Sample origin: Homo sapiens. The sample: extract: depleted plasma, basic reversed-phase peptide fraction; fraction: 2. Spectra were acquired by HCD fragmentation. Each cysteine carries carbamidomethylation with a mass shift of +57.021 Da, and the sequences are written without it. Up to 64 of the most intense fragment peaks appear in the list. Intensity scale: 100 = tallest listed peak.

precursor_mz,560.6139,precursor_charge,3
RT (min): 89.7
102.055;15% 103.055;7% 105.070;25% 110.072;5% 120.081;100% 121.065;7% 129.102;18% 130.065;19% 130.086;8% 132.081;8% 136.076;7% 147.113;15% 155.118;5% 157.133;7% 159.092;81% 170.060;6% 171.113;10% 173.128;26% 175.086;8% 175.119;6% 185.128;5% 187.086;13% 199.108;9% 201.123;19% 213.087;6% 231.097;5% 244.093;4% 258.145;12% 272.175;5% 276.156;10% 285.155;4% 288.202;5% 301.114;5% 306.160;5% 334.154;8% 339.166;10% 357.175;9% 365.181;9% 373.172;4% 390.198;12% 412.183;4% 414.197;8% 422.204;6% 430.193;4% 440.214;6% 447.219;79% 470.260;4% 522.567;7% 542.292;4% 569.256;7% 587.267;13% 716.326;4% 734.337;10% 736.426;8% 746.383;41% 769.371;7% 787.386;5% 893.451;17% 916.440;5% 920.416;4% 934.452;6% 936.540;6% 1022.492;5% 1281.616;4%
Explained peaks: [(147.11, "y1"), (276.16, "y2"), (390.20, "y3"), (447.22, "y4"), (746.38, "y6"), (893.45, "y7"), (1022.49, "y8"), (1281.62, "y11"), (201.12, "b2"), (787.39, "b8"), (934.45, "b9"), (129.10, "y1-H2O"), (130.09, "y1-NH3"), (258.15, "y2-H2O"), (373.17, "y3-NH3"), (430.19, "y4-NH3"), (542.29, "y5-H2O"), (365.18, "y6-NH3^2"), (769.37, "b8-H2O"), (916.44, "b9-H2O"), (173.13, "a2"), (171.11, "int(LG)"), (199.11, "int(PT)"), (213.09, "int(TE-H2O)"), (231.10, "int(TE)"), (244.09, "int(NE)"), (285.16, "int(LGN)"), (301.11, "int(GNE)"), (306.16, "int(FW-CO)"), (334.15, "int(FW)"), (357.18, "int(PTGT)"), (414.20, "int(LGNE)"), (587.27, "int(PTGTTE)"), (102.06, "immonium E"), (120.08, "immonium F"), (159.09, "immonium W")]
Candidates, best first:
1. LSPTGTTEFWLGNEK, probability 0.99
PTMs: none
Elemental formula: C76H114N18O25
Calculated monoisotopic mass: 1678.8203 Da
Share of listed intensity explained: 74%
Protein: Fibrinogen gamma chain (FGG, P02679)
Residues: 244-258
Order not fixed by the main ion series: L1-S2, P3-T4, G5-T7, W10-L11